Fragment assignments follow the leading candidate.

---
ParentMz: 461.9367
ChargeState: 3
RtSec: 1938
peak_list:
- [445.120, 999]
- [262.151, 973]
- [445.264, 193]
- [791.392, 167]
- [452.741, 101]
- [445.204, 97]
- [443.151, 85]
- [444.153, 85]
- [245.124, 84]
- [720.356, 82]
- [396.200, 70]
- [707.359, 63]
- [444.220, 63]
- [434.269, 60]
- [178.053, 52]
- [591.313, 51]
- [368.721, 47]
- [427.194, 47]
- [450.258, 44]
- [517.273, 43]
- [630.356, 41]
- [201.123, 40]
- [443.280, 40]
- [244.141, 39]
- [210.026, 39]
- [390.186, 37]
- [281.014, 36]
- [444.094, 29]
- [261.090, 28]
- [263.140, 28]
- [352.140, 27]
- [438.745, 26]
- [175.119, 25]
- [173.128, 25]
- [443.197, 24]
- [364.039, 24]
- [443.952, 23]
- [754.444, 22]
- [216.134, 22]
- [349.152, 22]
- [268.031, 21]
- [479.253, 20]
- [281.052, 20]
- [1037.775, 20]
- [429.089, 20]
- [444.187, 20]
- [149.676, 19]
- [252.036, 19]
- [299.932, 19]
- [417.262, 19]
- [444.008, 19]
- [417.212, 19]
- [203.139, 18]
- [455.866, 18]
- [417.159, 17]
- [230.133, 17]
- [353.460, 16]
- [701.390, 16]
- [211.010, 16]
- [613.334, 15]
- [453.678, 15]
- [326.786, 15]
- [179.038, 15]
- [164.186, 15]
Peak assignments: 517.273 y4 | 630.356 y5 +I | 701.390 y6 +A | 754.444 b7 | 613.334 y5-NH3
Proposed peptides:
1) QNLIITAIQQNK | highly likely
Elemental formula: C60H106N18O19
Precursor mass error: +0.1 ppm
Matched intensity: 3%
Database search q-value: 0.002
Observed mass: 1382.788 Da
Residues whose order the peaks leave open: Q1-T6, Q9-K12

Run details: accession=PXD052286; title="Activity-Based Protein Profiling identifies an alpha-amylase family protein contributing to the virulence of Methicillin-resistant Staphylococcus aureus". Organism(s): Staphylococcus aureus. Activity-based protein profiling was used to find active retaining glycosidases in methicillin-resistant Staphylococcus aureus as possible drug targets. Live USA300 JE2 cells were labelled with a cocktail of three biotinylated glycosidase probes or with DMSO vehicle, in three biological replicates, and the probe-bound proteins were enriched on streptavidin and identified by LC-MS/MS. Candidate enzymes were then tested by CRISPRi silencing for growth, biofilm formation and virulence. Sample conditions: strain: USA300 JE2; material: cells; medium: tryptic soy agar with 100 mM MgCl2; time: 24 h growth; extract: streptavidin enrichment of probe-labelled proteins. The protein sample was treated with trypsin for digestion. The instrument was LTQ Orbitrap, and the fragmentation method was CID.